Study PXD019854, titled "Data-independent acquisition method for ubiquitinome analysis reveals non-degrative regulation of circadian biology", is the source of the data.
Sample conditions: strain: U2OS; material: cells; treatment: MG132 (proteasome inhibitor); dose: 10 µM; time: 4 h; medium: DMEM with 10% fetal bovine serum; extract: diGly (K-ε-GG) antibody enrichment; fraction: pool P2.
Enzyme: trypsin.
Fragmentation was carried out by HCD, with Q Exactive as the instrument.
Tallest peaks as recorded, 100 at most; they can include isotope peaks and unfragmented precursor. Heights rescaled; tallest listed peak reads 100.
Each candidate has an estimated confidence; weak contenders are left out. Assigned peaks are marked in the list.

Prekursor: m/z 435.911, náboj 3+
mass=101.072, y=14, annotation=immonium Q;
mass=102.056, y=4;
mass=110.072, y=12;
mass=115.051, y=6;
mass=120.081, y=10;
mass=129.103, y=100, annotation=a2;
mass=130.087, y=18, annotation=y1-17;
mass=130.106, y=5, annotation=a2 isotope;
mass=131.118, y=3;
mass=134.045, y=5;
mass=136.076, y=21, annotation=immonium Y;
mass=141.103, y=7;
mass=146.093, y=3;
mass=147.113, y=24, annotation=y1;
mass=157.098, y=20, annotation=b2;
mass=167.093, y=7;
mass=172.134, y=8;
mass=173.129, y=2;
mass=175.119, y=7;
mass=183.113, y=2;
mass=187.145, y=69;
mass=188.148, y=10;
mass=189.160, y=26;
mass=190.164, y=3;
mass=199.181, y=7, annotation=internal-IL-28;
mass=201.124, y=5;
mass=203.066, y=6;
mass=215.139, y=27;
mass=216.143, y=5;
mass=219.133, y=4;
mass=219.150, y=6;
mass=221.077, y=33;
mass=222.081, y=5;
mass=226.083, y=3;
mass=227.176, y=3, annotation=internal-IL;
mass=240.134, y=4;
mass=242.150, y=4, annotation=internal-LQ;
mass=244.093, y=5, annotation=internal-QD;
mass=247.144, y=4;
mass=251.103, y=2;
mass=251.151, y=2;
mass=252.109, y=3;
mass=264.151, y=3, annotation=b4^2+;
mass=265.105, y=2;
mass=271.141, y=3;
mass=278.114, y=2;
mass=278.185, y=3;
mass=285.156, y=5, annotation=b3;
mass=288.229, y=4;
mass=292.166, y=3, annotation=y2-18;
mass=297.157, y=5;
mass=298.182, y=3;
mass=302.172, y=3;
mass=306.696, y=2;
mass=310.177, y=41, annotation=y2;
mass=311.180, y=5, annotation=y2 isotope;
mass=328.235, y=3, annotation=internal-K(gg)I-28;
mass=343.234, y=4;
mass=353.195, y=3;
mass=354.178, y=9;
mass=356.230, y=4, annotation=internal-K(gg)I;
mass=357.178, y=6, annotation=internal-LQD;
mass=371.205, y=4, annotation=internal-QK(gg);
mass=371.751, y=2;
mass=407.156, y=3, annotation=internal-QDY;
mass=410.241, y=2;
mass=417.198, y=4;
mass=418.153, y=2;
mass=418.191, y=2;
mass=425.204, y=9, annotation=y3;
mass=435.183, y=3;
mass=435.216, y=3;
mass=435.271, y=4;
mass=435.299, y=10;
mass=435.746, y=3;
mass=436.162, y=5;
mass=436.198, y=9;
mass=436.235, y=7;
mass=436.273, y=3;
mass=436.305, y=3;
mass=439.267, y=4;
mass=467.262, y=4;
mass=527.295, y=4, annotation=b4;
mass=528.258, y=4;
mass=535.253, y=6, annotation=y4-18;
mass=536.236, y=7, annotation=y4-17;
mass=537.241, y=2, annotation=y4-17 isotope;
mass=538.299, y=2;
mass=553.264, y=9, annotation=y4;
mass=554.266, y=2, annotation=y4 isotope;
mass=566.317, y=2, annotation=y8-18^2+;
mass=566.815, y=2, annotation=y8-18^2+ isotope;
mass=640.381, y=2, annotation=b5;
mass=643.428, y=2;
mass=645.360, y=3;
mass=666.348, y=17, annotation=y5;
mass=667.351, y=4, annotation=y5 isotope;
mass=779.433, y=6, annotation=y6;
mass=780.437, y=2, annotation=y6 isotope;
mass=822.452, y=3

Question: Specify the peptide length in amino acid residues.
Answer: 10 residues in total.

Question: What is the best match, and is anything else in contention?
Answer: GVQK(gg)ILQDYK
Est. probability: 99%
Competing matches: none in contention